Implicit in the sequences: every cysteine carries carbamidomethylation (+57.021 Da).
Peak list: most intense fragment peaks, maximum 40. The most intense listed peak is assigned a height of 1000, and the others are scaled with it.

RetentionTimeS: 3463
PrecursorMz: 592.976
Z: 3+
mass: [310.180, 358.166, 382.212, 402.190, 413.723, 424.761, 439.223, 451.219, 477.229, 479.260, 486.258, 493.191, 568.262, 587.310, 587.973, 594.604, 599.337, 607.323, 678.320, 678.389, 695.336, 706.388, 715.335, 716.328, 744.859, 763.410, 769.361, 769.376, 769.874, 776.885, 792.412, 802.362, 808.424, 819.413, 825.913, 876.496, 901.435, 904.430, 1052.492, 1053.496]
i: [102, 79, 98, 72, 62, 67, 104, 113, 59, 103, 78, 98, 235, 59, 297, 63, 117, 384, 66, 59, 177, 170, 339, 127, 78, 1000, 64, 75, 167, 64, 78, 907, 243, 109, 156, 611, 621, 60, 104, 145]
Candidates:
* LLHDQVGIVSFEEYK, probability 99%
Formula: C82H125N19O25; Monoisotopic mass: 1775.9094 Da; Bonds covered: 10 of 14; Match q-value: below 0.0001; Observed mass: 1775.906 Da
Peak labels: [(763.41, "b7"), (802.36, "y6"), (901.44, "y7"), (876.50, "b8"), (607.32, "b5"), (715.34, "y5"), (568.26, "y4"), (706.39, "b6"), (451.22, "y7²⁺"), (439.22, "y3"), (479.26, "b4"), (310.18, "y2"), (382.21, "b7²⁺"), (493.19, "int. SFEE"), (358.17, "y5²⁺"), (587.31, "parent-NH3³⁺")]

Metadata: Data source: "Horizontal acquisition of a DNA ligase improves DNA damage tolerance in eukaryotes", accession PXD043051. The sample was sourced from Adineta vaga. The sample: material: whole animal soluble protein extract. Digestion protease: trypsin. Instrument of acquisition: timsTOF Pro.